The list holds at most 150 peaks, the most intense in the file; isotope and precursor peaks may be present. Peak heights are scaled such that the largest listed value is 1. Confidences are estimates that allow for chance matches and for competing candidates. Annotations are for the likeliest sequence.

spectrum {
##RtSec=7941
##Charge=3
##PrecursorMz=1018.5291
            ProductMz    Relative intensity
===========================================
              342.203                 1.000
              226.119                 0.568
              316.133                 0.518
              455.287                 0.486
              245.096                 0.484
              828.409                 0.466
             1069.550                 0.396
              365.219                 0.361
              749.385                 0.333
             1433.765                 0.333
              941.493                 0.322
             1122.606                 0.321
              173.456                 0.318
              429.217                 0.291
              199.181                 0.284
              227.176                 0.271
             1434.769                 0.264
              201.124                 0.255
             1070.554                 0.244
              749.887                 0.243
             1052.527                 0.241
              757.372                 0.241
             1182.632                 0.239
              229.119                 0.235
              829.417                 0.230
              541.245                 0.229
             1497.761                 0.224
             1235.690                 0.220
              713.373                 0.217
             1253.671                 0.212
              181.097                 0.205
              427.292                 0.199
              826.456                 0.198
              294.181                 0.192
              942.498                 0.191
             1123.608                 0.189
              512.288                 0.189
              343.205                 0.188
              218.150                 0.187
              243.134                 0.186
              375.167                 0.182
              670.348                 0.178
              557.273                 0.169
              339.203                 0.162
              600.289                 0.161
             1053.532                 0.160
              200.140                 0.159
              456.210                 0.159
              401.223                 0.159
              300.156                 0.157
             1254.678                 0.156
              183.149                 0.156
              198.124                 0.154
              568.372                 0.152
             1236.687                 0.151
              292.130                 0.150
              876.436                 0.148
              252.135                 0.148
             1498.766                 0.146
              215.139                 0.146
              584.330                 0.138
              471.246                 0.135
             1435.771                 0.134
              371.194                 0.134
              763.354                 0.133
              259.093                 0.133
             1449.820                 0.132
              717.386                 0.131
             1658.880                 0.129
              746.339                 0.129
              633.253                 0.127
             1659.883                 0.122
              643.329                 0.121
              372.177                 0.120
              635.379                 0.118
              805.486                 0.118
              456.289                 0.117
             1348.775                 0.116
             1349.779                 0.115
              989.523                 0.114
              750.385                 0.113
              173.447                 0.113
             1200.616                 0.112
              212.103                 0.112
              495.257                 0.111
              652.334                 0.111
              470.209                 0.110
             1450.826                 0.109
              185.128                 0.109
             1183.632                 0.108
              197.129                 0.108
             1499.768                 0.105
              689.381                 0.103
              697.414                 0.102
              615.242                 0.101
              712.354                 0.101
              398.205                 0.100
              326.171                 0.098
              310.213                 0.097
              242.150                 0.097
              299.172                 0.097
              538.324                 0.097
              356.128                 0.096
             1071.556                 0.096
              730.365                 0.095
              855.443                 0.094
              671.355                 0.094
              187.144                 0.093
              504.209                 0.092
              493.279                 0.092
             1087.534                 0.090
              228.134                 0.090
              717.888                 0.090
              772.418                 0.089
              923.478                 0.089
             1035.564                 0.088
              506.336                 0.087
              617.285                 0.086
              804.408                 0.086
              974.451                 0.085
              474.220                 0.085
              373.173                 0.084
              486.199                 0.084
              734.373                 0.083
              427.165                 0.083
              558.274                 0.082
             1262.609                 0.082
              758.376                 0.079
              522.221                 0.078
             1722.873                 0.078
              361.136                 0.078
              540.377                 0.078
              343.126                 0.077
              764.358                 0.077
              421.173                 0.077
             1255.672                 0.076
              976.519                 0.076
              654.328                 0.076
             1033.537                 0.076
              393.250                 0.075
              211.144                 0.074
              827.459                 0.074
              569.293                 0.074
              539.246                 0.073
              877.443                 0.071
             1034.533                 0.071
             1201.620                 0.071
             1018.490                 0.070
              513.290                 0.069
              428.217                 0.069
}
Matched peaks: y2 at 218.150 | y3 at 365.219 | y4 at 512.288 | y5 at 643.329 | y6 at 757.372 | y7 at 828.409 | y8 at 941.493 | y8(2+) at 471.246 | y9 at 1069.550 | y10 at 1182.632 | y11 at 1253.671 | y13 at 1497.761 | y13(2+) at 749.385 | y15 at 1722.873 | b2 at 227.176 | b3 at 342.203 | b4 at 455.287 | b5 at 568.372 | b6 at 697.414 | b7 at 826.456 | b8 at 989.523 | y2-H2O at 200.140 | y2-NH3 at 201.124 | y4-NH3 at 495.257 | y9-NH3 at 1052.527 | y13-CH4SO at 1433.765 | y13-CH4SO(2+) at 717.386 | y15-CH4SO at 1658.880 | b10-H2O at 1200.616 | a2 at 199.181 | a4 at 427.292 | a5 at 540.377 | int. IAN at 299.172 | int. PM(+15.99)A at 316.133 | int. IPQ at 339.203 | int. IEE at 372.177 | int. EYQ at 421.173 | int. PM(+15.99)AI at 429.217 | int. PQPM(+15.99) at 470.209 | int. EYQT at 522.221 | int. PQPM(+15.99)A at 541.245 | int. PM(+15.99)AIQ at 557.273 | int. PQPM(+15.99)AI at 654.328 | b3+i at 343.205 | b4+i at 456.289 | y4+i at 513.290 | int. PM(+15.99)AIQ+i at 558.274 | y13-CH4SO(2+)+i at 717.888 | y13(2+)+i at 749.887 | y13(2+)+2i at 750.385 | y6+i at 758.376 | b7+i at 827.459 | y7+i at 829.417 | y8+i at 942.498 | y9-NH3+i at 1053.532 | y9+i at 1070.554 | y9+2i at 1071.556 | y10+i at 1183.632 | b10-H2O+i at 1201.620 | y11+i at 1254.678 | y11+2i at 1255.672 | y13-CH4SO+i at 1434.769 | y13-CH4SO+2i at 1435.771 | y13+i at 1498.766 | y13+2i at 1499.768 | y15-CH4SO+i at 1659.883
Match: LLDLIEEYQTIPQPM(+15.99)AIQIANMFFAK
Certainty: 0.99
Matched intensity: 54%
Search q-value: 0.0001
From protein: Hydrolase, alpha/beta domain protein (HMPREF0397_0973, D5RCN8)
Measured neutral mass: 3052.565 Da
Order taken from the database: Q9-I11, P12-Q13, P14-M15, A25-K26
Likely interfering peptide: LSGDTLTLISTEGIELVFK, charge 2, m/z 1018.56; its peaks: y2 at 294.181 | b4 at 373.173 | y3 at 393.250 | b5 at 474.220 | y4 at 506.336 | y5 at 635.379 | y7 at 805.486 | y10 at 1122.606 | y11 at 1235.690 | y12 at 1348.775 | y13 at 1449.820

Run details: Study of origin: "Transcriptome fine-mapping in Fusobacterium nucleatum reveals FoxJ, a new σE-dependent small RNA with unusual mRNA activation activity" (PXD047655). Source organism: Fusobacterium nucleatum subsp. nucleatum ATCC 23726. The proteins underwent trypsin digestion. The measurements used Orbitrap Fusion as the mass spectrometer and HCD for fragmentation.